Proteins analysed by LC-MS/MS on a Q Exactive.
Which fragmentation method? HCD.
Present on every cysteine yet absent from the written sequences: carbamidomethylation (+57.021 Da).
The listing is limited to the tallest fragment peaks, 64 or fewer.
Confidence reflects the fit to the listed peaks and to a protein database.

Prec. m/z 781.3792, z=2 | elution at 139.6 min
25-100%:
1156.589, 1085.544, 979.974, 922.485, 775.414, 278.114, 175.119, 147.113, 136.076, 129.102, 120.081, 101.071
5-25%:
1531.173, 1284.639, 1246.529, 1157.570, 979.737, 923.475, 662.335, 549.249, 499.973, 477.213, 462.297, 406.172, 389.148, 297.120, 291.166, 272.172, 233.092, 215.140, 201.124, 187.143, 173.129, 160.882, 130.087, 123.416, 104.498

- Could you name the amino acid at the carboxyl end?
  K = lysine.

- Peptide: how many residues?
  Peptide length = 13 residues.

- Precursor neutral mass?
  Computed: 1560.744 Da. Method: (m/z − 1.00728) × 2.

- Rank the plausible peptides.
  * YNQAYFLLEEGSK (confidence 0.99)

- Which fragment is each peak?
  Imm-Y 136.076, y7 775.414, y8 922.485, Imm-F 120.081, y9 1085.544, y10 1156.589, Imm-Q 101.071, b2 278.114, y1 147.113, y1-H2O 129.102, b3 406.172, b4 477.213, y6 662.335, y1-NH3 130.087, y5 549.249, y3 291.166, y11 1284.639, b3-NH3 389.148